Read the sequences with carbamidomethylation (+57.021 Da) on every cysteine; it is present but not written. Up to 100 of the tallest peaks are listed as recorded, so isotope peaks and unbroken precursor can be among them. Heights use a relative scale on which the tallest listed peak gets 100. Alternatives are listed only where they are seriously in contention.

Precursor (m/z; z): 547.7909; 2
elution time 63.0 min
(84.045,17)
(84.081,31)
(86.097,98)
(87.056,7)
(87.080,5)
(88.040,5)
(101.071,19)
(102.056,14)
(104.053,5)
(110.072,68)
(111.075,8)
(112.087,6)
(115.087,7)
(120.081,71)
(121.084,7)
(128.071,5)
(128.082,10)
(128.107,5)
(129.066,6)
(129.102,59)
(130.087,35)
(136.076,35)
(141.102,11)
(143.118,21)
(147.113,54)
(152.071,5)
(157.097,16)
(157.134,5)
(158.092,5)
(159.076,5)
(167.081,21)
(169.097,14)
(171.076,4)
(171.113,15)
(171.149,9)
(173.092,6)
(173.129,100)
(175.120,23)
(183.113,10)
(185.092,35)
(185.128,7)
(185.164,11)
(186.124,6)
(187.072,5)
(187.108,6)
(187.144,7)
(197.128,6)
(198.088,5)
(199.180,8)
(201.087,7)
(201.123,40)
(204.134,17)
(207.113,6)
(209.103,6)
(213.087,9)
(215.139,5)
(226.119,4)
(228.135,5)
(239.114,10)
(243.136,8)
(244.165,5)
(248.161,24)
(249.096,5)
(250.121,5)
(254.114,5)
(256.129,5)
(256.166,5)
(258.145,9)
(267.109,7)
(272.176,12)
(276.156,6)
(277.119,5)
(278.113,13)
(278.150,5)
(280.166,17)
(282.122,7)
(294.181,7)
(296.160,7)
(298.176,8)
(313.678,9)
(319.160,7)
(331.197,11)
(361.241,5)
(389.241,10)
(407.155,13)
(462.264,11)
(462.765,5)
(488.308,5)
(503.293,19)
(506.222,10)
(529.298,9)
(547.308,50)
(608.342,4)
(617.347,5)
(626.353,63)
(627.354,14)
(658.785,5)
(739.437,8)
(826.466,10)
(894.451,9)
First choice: TVNYEVIEK
Chance of being right: 0.99
Mods: none | Theoretical neutral mass: 1093.5655 Da | Mass error: +1.6 ppm | Bond coverage: 6 of 8 | Protein: Intermediate filament protein A (ifa-1, A0A4V0IIR6) | Residues: 28-36 | Neutral mass: 1093.567 Da
Fragment ions: y1 147.113, y2 276.156, y3 389.241, y4 488.308, y5 617.347, y7 894.451, b2 201.123, y1-H2O 129.102, y1-NH3 130.087, y2-H2O 258.145, b2-H2O 183.113, a2 173.129, int(NYE) 407.155, int(VNYE) 506.222, imm. E-H2O 84.045, imm. K-NH3 84.081, imm. L/I 86.097, imm. N 87.056, imm. E 102.056, imm. Y 136.076

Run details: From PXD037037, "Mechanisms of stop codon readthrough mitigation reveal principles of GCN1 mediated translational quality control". The study covers Caenorhabditis elegans and Homo sapiens. The protease here was trypsin. These are HCD spectra acquired on Q Exactive HF.